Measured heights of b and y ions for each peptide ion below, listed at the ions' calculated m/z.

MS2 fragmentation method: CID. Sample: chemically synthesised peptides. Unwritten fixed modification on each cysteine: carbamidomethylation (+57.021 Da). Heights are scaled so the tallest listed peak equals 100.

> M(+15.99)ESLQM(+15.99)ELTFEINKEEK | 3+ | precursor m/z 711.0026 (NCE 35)
276.155 (2) y2
277.085 (8) b2
364.117 (2) b3
518.769 (4) y8++
569.293 (5) y9++
605.260 (2) b5
625.835 (6) y10++
647.336 (4) y5
690.356 (25) y11++
760.420 (2) y6
763.874 (17) y12++
827.903 (20) y13++
881.338 (2) b7
884.445 (26) y14++
889.463 (2) y7
927.961 (100) y15++
992.948 (10) b16++
1036.531 (2) y8
1137.579 (2) y9

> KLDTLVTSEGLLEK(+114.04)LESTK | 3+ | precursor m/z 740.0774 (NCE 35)
229.634 (2) b4++
242.186 (3) b2
248.160 (6) y2
335.193 (49) y3
335.710 (7) b6++
357.213 (14) b3
386.234 (1) b7++
410.232 (7) y6++
458.261 (6) b4
464.235 (50) y4
474.753 (17) y7++
494.271 (2) b9++
522.782 (19) b10++
531.295 (44) y8++
571.345 (23) b5
577.319 (59) y5
579.324 (10) b11++
587.838 (15) y9++
616.348 (28) y10++
635.866 (6) b12++
670.413 (49) b6
680.870 (4) y11++
700.388 (14) b13++
724.386 (13) y12++
771.461 (22) b7
774.909 (24) y13++
819.457 (65) y6
821.457 (26) b14++
824.444 (19) y14++
858.493 (15) b8
877.999 (31) b15++
880.986 (10) y15++
931.509 (28) y16++
942.520 (54) b16++
948.500 (99) y7
986.036 (30) b17++
987.536 (31) b9
989.023 (44) y17++
1036.560 (19) b18++
1044.557 (43) b10
1045.565 (100) y18++
1061.584 (43) y8
1157.641 (63) b11
1174.668 (5) y9
1231.689 (11) y10
1270.725 (13) b12
1360.732 (2) y11
1399.768 (11) b13
1548.812 (3) y13

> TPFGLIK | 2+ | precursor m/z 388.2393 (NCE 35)
147.113 (6) y1
199.108 (17) b2
260.197 (3) y2
289.189 (7) y5++
337.715 (100) y6++
346.176 (5) b3
373.281 (2) y3
403.198 (1) b4
430.302 (14) y4
516.282 (3) b5
577.371 (54) y5
629.366 (9) b6
674.424 (17) y6

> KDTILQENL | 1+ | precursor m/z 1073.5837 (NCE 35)
345.177 (1) b3
375.187 (3) y3
458.261 (10) b4
503.246 (5) y4
571.345 (40) b5
616.330 (16) y5
699.404 (47) b6
729.414 (6) y6
828.446 (100) b7
830.462 (10) y7
942.489 (80) b8
945.489 (4) y8

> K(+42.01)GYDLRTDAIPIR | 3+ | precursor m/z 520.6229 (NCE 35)
175.119 (3) y1
193.132 (1) y3++
228.134 (7) b2
385.256 (20) y3
388.208 (4) b6++
391.198 (9) b3
438.732 (2) b7++
471.280 (5) y8++
496.246 (13) b8++
498.340 (5) y4
506.225 (54) b4
527.822 (100) y9++
531.764 (7) b9++
569.377 (15) y5
585.336 (15) y10++
588.306 (5) b10++
636.833 (2) b11++
666.867 (31) y11++
684.404 (3) y6
695.378 (37) y12++
785.452 (5) y7
1062.521 (3) b9
1175.605 (1) b10

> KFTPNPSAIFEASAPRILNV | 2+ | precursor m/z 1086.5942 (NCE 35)
377.218 (5) b3
552.298 (1) b10++
588.314 (7) b5
614.398 (1) y5
665.380 (2) y12++
711.451 (13) y6
772.399 (2) b7
782.488 (5) y7
792.941 (10) y15++
843.436 (3) b8
857.949 (8) b16++
869.520 (7) y8
898.489 (21) y17++
914.491 (4) b17++
940.557 (17) y9
949.013 (23) y18++
956.520 (10) b9
971.033 (11) b18++
1022.547 (7) y19++
1028.055 (100) b19++
1069.600 (17) y10
1103.588 (4) b10
1216.668 (38) y11
1232.631 (10) b11
1303.668 (6) b12
1329.753 (18) y12
1390.700 (4) b13
1400.790 (7) y13
1461.737 (15) b14
1487.822 (2) y14
1558.790 (1) b15
1584.874 (44) y15
1698.917 (2) y16
1795.970 (28) y17
1897.018 (2) y18

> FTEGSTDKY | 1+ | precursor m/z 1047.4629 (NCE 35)
310.176 (11) y2
378.166 (7) b3
425.203 (14) y3
435.187 (13) b4
522.219 (10) b5
526.251 (24) y4
613.283 (18) y5
623.267 (9) b6
670.304 (100) y6
738.294 (97) b7
799.347 (56) y7
866.389 (97) b8
900.395 (17) y8

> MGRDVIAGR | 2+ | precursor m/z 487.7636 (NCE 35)
175.119 (24) y1
189.069 (5) b2
232.140 (11) y2
303.178 (36) y3
345.170 (21) b3
372.197 (2) b7++
393.733 (10) y7++
400.708 (3) b8++
416.262 (49) y4
422.243 (12) y8++
460.197 (85) b4
515.330 (100) y5
559.266 (17) b5
630.357 (77) y6
672.350 (51) b6
743.387 (45) b7
800.408 (50) b8